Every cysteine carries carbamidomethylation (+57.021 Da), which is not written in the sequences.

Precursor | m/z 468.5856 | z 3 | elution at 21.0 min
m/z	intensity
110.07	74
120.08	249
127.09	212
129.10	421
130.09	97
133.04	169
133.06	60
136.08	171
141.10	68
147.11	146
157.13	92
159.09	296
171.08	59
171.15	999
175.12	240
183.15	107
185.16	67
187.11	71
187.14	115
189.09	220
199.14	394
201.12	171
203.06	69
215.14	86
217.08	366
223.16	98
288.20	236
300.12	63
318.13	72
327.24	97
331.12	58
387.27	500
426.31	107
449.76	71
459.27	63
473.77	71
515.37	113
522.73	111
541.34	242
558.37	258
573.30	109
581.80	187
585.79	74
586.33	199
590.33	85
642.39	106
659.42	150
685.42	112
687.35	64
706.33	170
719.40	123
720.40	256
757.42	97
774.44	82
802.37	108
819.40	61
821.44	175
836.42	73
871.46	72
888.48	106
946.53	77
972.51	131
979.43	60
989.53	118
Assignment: VVSETNDTK[Carbamyl]VLR
P(correct): 0.90
Other contenders: none in contention
PTMs: carbamylation on K9
Molecular formula: C58H102N18O22
Source protein: Keratin, type I cytoskeletal 18 (KRT18, P05783)
Precursor neutral mass: 1402.735 Da
Peak annotations:
175.12 y1
288.20 y2
387.27 y3
558.37 y4
774.44 y6
888.48 y7
989.53 y8
199.14 b2
541.34 y4-NH3
642.39 y5-NH3
757.42 y6-NH3
871.46 y7-NH3
972.51 y8-NH3
171.15 a2
300.12 SET-H2O internal
318.13 SET internal
331.12 TND internal

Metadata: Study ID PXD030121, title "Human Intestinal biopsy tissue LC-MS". Taxon: Homo sapiens. Conditions of this sample: material: colon biopsy tissue; clinical group: severe ulcerative colitis; treatment: none (no infliximab history). The protease here was trypsin. Spectra were acquired by HCD fragmentation; the instrument was Orbitrap Exploris 480.